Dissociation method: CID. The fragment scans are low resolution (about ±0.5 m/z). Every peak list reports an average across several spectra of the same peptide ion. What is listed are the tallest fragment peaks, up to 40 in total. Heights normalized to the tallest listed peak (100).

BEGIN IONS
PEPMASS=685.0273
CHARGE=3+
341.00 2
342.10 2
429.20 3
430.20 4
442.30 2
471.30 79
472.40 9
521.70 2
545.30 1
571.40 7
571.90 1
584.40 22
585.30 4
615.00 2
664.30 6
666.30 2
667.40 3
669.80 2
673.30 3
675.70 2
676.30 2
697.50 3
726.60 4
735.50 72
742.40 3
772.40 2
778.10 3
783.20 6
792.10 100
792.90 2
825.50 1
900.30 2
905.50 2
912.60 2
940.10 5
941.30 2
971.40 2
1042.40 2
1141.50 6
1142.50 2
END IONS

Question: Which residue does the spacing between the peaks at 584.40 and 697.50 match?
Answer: The difference is 113.10, which corresponds to leucine or isoleucine (L/I), residue mass 113.08.

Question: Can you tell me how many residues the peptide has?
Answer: A total of 19 residues.

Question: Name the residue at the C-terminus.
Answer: Residue: arginine (R).

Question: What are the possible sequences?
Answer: NETAEQVQAAVSQLIPQAR
Posterior probability: 99%

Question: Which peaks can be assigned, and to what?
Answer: 471.30 -> y4; 472.40 -> y4 isotope; 571.40 -> b11(2+); 584.40 -> y5; 585.30 -> y5 isotope; 615.00 -> b12(2+); 669.80 -> b13-H2O(2+); 673.30 -> b6; 697.50 -> y6; 735.50 -> b14(2+); 772.40 -> b7; 792.10 -> b15(2+); 825.50 -> y7; 905.50 -> y17(2+); 912.60 -> y8; 940.10 -> b18(2+); 1042.40 -> b10; 1141.50 -> b11; 1142.50 -> b11 isotope

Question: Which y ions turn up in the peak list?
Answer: y4, y5, y6, y7, y8 and y17.